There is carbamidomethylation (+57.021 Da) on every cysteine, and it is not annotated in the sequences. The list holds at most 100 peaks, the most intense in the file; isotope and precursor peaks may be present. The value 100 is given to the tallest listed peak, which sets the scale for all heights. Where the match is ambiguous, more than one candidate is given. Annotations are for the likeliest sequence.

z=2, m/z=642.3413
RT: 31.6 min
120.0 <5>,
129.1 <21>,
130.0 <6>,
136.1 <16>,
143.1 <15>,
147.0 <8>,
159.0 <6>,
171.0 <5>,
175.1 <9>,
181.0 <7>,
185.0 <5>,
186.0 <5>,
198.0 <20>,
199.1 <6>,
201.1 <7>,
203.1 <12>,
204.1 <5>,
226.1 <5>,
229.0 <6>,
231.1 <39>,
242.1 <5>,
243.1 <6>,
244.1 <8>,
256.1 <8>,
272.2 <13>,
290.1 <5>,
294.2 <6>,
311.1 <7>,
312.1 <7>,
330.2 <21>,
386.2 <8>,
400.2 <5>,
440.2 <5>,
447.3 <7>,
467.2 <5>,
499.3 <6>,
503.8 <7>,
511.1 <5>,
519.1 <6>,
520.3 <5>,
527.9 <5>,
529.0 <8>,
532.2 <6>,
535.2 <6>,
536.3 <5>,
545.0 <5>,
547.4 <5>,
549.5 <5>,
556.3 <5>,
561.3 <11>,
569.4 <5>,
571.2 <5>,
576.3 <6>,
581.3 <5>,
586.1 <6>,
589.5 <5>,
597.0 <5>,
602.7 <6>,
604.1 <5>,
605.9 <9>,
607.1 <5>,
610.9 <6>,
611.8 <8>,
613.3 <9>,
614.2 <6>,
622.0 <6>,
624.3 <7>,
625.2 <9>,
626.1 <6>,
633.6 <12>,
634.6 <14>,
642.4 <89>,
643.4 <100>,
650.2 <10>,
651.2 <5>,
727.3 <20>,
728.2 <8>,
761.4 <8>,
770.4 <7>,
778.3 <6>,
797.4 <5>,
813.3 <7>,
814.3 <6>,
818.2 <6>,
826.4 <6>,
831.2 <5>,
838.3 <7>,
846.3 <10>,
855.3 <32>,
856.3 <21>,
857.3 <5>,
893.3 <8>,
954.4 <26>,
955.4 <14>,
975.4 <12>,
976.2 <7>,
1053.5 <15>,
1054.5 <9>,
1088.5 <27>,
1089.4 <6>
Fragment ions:
175.1,y1
272.2,y2
386.2,y3
499.3,y4
613.3,y5
727.3,y6
855.3,y7
954.4,y8
1053.5,y9
231.1,b2
330.2,b3
312.1,b3-H2O
203.1,a2
633.6,p-H2O++
728.2,y6 isotope
856.3,y7 isotope
955.4,y8 isotope
1054.5,y9 isotope
Potential peptides: {"TEVVQNNLNPR": "firm"}
PTMs: none
Intensity explained: 27%
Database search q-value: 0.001
Stretches of unproven order: T1-E2

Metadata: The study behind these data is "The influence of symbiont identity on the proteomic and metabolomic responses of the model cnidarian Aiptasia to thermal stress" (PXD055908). Source species: Exaiptasia diaphana. The sample: material: host tissue fraction (symbionts removed). Digestion of the proteins employed trypsin. The fragmentation method was HCD, and the measurements were made on Orbitrap Fusion Lumos. Fragments were measured at unit resolution, so match them within 0.5 m/z.